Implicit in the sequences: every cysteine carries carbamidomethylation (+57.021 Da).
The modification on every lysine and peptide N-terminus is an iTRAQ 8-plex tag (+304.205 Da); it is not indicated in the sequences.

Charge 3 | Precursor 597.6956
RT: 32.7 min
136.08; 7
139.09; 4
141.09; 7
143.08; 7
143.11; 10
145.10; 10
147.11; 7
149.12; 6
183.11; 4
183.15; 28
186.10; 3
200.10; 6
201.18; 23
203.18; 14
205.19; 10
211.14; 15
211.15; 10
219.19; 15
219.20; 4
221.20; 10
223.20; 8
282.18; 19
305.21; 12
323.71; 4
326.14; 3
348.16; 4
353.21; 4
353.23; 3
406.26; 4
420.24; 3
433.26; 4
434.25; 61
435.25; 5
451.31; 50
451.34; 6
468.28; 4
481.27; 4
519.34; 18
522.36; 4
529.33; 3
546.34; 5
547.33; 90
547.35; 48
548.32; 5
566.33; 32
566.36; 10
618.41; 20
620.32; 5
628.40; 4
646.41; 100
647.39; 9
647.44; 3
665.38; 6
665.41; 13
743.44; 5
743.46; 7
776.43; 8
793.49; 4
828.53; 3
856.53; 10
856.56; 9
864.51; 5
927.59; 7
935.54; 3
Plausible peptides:
- ELVPIAAQVDK - 99%
PTMs: only the fixed ones
Elemental formula: C67[13C]14H139N19[15N]2O23
From protein: short-chain acyl-CoA dehydrogenase (ACADS, A0ABI7YVR7)
Residues: 52-62
Residues whose order the peaks leave open: none
Peak annotations:
136.08; 7 ?
139.09; 4 ?
141.09; 7 ?
143.08; 7 int(AA)
143.11; 10 ?
145.10; 10 ?
147.11; 7 ?
149.12; 6 ?
183.11; 4 ?
183.15; 28 ?
186.10; 3 ?
200.10; 6 int(AQ)
201.18; 23 ?
203.18; 14 ?
205.19; 10 ?
211.14; 15 ?
211.15; 10 ?
219.19; 15 ?
219.20; 4 ?
221.20; 10 ?
223.20; 8 ?
282.18; 19 int(PIA)
305.21; 12 ?
323.71; 4 ?
326.14; 3 ?
348.16; 4 ?
353.21; 4 ?
353.23; 3 ?
406.26; 4 a1
420.24; 3 ?
433.26; 4 ?
434.25; 61 b1
435.25; 5 ?
451.31; 50 y1
451.34; 6 ?
468.28; 4 y6++
481.27; 4 int(PIAAQ)
519.34; 18 a2
522.36; 4 ?
529.33; 3 b2-H2O
546.34; 5 ?
547.33; 90 b2
547.35; 48 ?
548.32; 5 ?
566.33; 32 ?
566.36; 10 y2
618.41; 20 a3
620.32; 5 ?
628.40; 4 b3-H2O
646.41; 100 b3
647.39; 9 y3-H2O
647.44; 3 ?
665.38; 6 ?
665.41; 13 y3
743.44; 5 ?
743.46; 7 b4
776.43; 8 ?
793.49; 4 y4
828.53; 3 ?
856.53; 10 ?
856.56; 9 b5
864.51; 5 y5
927.59; 7 b6
935.54; 3 y6

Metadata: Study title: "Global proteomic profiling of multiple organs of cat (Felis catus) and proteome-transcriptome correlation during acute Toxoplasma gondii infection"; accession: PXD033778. Sample source (organism): Felis catus. Conditions of this sample: time: 7 days post-infection. Protease for the digest: trypsin. For these measurements the instrument was TripleTOF 5600.